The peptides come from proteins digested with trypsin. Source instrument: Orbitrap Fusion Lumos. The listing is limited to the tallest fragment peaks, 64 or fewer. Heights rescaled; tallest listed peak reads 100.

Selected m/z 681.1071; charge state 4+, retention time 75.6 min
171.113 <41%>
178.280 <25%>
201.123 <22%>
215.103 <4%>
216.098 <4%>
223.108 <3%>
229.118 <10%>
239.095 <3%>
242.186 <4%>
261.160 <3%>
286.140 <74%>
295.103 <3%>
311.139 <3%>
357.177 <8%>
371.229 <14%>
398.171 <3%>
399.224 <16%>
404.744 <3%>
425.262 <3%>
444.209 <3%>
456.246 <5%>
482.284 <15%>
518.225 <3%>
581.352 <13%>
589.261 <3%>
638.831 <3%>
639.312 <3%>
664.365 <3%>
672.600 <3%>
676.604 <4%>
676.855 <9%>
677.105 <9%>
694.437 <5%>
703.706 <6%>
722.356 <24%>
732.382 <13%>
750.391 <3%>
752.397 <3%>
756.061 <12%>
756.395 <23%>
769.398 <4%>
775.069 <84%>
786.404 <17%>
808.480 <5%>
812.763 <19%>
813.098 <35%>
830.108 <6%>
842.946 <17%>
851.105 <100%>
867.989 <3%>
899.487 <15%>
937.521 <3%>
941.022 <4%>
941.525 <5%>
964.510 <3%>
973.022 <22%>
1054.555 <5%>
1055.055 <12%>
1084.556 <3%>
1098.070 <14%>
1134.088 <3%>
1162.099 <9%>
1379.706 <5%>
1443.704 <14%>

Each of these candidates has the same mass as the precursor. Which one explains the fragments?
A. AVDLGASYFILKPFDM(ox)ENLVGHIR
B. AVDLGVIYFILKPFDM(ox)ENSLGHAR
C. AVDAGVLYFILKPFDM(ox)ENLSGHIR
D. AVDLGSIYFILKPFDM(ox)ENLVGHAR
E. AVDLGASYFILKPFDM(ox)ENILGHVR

Final answer: A, AVDLGASYFILKPFDM(ox)ENLVGHIR. The matched b and y ions number 26 for A, 9 for B, 7 for C, 9 for D and 24 for E.

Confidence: 0.99
Assignments: 425.26 y3+, 482.28 y4+, 581.35 y5+, 694.44 y6+, 808.48 y7+, 404.74 y7++, 937.52 y8+, 1084.56 y9+, 1443.70 y12+, 722.36 y12++, 786.40 y13++, 842.95 y14++, 899.49 y15++, 973.02 y16++, 1054.56 y17++, 1098.07 y18++, 732.38 y18+++, 756.06 y19+++, 1162.10 y20++, 775.07 y20+++, 812.76 y21+++, 851.11 y22+++, 171.11 b2+, 286.14 b3+, 399.22 b4+, 456.25 b5+, 1379.71 y12-CH4SO+, 941.02 y16-CH4SO++, 964.51 y16-NH3++, 371.23 a4+, 676.60 parent-H2O++++, 676.86 parent-NH3++++, 201.12 int. DL-CO, 215.10 int. VD, 216.10 int. GAS, 229.12 int. DL, 242.19 int. LK, 261.16 int. FI, 311.14 int. YF, 357.18 int. ENL, 398.17 int. SYF, 677.11 parent-NH3++++ isotope, 756.40 y19+++ isotope, 813.10 y21+++ isotope, 941.53 y16-CH4SO++ isotope, 1055.06 y17++ isotope